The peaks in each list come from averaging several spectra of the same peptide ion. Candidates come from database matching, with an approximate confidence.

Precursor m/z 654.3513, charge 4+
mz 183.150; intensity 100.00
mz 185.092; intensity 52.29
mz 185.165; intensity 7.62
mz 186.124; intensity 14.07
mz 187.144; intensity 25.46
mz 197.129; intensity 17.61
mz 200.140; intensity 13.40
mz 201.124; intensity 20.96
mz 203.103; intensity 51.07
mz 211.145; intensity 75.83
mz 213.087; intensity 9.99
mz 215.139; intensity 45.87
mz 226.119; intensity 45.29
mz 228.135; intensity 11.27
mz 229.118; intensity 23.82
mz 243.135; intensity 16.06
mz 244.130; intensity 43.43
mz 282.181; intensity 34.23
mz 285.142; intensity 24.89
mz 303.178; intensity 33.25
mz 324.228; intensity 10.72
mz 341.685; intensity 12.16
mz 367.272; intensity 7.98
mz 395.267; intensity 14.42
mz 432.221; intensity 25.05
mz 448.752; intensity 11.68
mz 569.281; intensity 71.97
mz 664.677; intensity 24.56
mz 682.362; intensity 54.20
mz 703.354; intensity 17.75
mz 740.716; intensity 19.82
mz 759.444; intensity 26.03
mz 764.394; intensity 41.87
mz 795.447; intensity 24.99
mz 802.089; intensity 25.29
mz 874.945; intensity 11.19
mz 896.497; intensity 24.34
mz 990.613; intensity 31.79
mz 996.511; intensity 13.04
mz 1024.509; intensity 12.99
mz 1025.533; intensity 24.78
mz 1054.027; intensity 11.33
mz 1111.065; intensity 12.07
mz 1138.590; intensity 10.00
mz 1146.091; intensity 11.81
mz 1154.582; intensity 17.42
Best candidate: LPLALDSRPPSEALEETLLHEQR
Conf.: 0.99
Modified residues: none
Theoretical neutral mass: 2613.3762 Da
Intensity explained: 75%
Bonds covered: 14 of 22
Order not fixed by the main ion series: L1-P2, S7-R8, P9-L14, Q22-R23
Annotated peaks:
  183.150 a2
  185.092 int. PS
  187.144 int. TL-CO
  197.129 int. TL-H2O
  201.124 int. LD-CO
  211.145 b2
  215.139 int. TL
  229.118 int. LD
  243.135 int. LE
  282.181 int. PLA
  285.142 y4++
  303.178 y2
  324.228 b3
  341.685 y5++
  367.272 a4
  395.267 b4
  432.221 y3
  448.752 y7++
  569.281 y4
  664.677 y17+++
  682.362 y5
  740.716 y19+++
  764.394 y20+++
  795.447 y6
  802.089 y21+++
  874.945 y15++
  896.497 y7
  996.511 y17++
  1025.533 y8
  1054.027 y18++
  1146.091 y20++
  1154.582 y9

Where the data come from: Organism of origin: Escherichia coli. Ion dissociation was performed by HCD.